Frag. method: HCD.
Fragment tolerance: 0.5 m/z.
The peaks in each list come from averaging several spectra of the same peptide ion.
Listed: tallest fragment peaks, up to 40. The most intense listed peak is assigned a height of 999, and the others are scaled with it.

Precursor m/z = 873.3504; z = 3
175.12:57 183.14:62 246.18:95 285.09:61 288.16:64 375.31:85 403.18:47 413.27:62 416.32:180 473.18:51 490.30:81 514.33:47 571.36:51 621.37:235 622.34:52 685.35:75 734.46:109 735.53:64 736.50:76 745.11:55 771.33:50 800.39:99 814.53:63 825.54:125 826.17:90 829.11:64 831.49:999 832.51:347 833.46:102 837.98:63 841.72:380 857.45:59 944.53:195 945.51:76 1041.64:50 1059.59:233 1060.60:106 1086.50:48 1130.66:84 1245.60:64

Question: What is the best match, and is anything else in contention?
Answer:
#1 M[Oxidation]HQTGNDGGGDDGDDADLPLMDEAR 0.99

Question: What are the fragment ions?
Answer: 175.12 -> y1; 246.18 -> y2; 285.09 -> b2; 375.31 -> y3; 413.27 -> b3; 416.32 -> y7^2; 490.30 -> y4; 514.33 -> b4; 571.36 -> b5; 621.37 -> y5; 622.34 -> y5+i; 685.35 -> b6; 734.46 -> y6; 735.53 -> y6+i; 745.11 -> b15^2; 771.33 -> b16-H2O^2; 800.39 -> b7; 814.53 -> y7-NH3; 831.49 -> y7; 832.51 -> y7+i; 837.98 -> b17^2; 857.45 -> b8; 944.53 -> y8; 945.51 -> y8+i; 1041.64 -> y9-H2O; 1059.59 -> y9; 1060.60 -> y9+i; 1086.50 -> b11; 1130.66 -> y10; 1245.60 -> y11

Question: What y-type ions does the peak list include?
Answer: y1, y2, y3, y4, y5, y6, y7, y8, y9, y10 and y11.

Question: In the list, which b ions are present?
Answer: b2, b3, b4, b5, b6, b7, b8, b11, b15 and b17.